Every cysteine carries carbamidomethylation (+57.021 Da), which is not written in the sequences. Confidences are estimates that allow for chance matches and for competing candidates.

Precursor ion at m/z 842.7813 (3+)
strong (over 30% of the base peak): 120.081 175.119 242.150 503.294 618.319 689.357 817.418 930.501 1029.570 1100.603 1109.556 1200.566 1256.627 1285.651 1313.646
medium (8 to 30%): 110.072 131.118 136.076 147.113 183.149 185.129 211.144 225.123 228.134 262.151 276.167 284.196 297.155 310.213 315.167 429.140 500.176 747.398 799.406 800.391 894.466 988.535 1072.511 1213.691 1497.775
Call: LQDSIANHYTGIIAVLQADNLTR [0.99]
Modifications: none | Theoretical neutral mass: 2525.3238 Da | Precursor mass error: -0.7 ppm | Measured neutral mass: 2525.322 Da
Assignments: 110.072 -> immonium H | 136.076 -> immonium Y | 175.119 -> y1 | 185.129 -> internal IA | 225.123 -> b2-17 | 228.134 -> internal NL | 242.150 -> b2 | 276.167 -> y2 | 284.196 -> internal GII | 503.294 -> y4 | 618.319 -> y5 | 689.357 -> y6 | 799.406 -> y7-18 | 800.391 -> y7-17 | 817.418 -> y7 | 930.501 -> y8 | 1029.570 -> y9 | 1100.603 -> y10 | 1200.566 -> b11 | 1213.691 -> y11 | 1285.651 -> a12 | 1313.646 -> b12 | 1497.775 -> b14

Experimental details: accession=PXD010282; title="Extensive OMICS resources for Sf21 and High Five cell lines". Species listed for the study: Spodoptera frugiperda and Trichoplusia ni. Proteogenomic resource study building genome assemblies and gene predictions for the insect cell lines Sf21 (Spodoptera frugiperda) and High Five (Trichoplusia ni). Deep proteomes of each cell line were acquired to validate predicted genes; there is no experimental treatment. Proteolytic enzyme: trypsin. Fragments with a clear isotope pattern were recalculated as singly charged ions.